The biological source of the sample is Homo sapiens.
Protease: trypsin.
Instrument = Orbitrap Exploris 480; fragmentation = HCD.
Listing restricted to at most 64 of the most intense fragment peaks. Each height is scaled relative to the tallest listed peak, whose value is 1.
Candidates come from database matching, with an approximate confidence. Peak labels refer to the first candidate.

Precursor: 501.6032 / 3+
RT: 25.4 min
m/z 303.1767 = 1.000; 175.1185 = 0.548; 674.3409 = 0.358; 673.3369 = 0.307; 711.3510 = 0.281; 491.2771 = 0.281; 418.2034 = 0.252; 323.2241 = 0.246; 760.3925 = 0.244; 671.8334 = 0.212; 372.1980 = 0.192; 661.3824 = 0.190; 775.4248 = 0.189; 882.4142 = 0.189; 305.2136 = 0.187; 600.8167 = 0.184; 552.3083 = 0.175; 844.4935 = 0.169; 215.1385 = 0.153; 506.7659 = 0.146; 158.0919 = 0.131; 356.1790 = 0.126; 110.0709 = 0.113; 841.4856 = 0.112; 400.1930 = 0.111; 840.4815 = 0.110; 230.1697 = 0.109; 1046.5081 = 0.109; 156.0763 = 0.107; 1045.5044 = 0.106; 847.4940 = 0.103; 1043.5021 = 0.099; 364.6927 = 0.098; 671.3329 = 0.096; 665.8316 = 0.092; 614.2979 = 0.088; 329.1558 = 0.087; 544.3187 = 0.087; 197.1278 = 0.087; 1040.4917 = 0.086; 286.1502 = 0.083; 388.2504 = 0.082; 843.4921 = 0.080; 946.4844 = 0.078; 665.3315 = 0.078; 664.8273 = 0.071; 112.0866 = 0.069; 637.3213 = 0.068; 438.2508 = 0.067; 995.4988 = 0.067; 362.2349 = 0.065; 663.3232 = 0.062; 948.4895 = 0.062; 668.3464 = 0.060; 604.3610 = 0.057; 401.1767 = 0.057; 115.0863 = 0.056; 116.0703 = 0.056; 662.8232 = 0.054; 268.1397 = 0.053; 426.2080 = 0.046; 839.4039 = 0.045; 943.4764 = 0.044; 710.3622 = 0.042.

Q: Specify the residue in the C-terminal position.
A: Arginine, i.e. R.

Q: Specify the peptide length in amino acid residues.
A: 12 amino acid residues.

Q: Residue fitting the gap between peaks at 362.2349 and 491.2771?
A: A residue mass of 129.0426, that of glutamate (E), matches the observed gap of 129.0422.

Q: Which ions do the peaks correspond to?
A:
y1 175.1185
y3 303.1767
y4 418.2034
y7(2+) 364.6927
y10(2+) 506.7659
b1 362.2349
b2 491.2771
b3 604.3610
b4 661.3824
b5 775.4248
b9(2+) 600.8167
y1-17 158.0919
y3-17 286.1502
y4-18 400.1930
y4-17 401.1767
y6-17 614.2979
y7-18 710.3622
y7-17 711.3510
y7-17(2+) 356.1790
y9-17 882.4142
y10-17 995.4988
internal GRD 329.1558
internal PGRD 426.2080
R-17 immonium 112.0866
intact tag 305.2136

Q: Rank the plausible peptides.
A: (tmtpro)-GEIGNPGRDGAR
Match confidence: 99%